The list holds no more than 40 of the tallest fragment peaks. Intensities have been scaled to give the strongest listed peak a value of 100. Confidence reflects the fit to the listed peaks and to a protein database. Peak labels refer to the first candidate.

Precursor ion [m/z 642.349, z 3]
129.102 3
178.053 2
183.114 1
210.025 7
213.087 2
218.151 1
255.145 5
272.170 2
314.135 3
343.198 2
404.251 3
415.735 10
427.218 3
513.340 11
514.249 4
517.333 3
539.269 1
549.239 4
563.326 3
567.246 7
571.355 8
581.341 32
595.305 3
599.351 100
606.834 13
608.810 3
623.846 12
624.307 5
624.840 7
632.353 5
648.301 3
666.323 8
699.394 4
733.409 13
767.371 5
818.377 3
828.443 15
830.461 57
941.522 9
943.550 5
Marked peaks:
mz,ion
830.461,y8
733.409,y7
415.735,y8^2+
666.323,b6
567.246,b5
632.353,y6
767.371,b7
943.550,y9
549.239,b5-H2O
514.249,int. PTDLS
314.135,int. PTD
517.333,y5
648.301,b6-H2O
129.102,y1-H2O
404.251,y4
427.218,int. LPTD
213.087,b2-H2O
218.151,y2
Ranking: {"[Acetyl]-STAQHVTSKLPTDLSVAK": 0.90}
Calculated monoisotopic mass: 1924.0266 Da; Bond coverage: 10 of 17; Protein match: Uncharacterized protein (CHLRE_09g405500v5, A0A2K3DF70); Organism: Chlamydomonas reinhardtii; Observed mass: 1924.025 Da

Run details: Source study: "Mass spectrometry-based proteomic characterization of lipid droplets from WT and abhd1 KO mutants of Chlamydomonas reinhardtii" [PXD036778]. The sample was prepared from Chlamydomonas reinhardtii. Sample details: material: isolated lipid droplets; treatment: nitrogen starvation; genotype: abhd1-2 knockout. For digestion, trypsin was used. Spectrometer: Q Exactive HF.